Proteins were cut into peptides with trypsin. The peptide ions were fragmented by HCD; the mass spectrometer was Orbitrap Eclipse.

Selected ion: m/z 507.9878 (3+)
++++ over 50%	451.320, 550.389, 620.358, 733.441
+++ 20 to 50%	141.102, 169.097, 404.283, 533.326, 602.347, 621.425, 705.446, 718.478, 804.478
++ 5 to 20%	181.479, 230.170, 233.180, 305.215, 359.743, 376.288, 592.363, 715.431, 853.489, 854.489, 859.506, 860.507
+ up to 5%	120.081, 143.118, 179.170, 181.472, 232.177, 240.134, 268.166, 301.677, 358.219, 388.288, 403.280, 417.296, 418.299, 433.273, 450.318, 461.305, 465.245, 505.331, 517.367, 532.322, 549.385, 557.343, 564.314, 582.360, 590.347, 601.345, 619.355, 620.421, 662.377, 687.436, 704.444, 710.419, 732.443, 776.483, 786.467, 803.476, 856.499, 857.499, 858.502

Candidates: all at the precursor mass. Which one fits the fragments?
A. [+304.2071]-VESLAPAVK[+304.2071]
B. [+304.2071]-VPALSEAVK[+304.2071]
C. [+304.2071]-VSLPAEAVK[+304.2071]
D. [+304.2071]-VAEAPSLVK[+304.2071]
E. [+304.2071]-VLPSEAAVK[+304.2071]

It is A, [+304.2071]-VESLAPAVK[+304.2071]. b and y ions matched to peaks: 10 for A, 4 for B, 4 for C, 3 for D and 5 for E.

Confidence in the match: 0.99
Matched peaks: 141.102 = internal-AP-CO, 169.097 = internal-AP, 240.134 = internal-APA, 268.166 = internal-PAV, 305.215 = intact tag, 359.743 = y4++, 376.288 = a1, 404.283 = b1, 451.320 = y1, 505.331 = a2, 533.326 = b2, 550.389 = y2, 592.363 = a3, 602.347 = b3-H2O, 620.358 = b3, 621.425 = y3, 705.446 = a4, 715.431 = b4-H2O, 718.478 = y4, 733.441 = b4, 776.483 = a5, 786.467 = b5-H2O, 804.478 = b5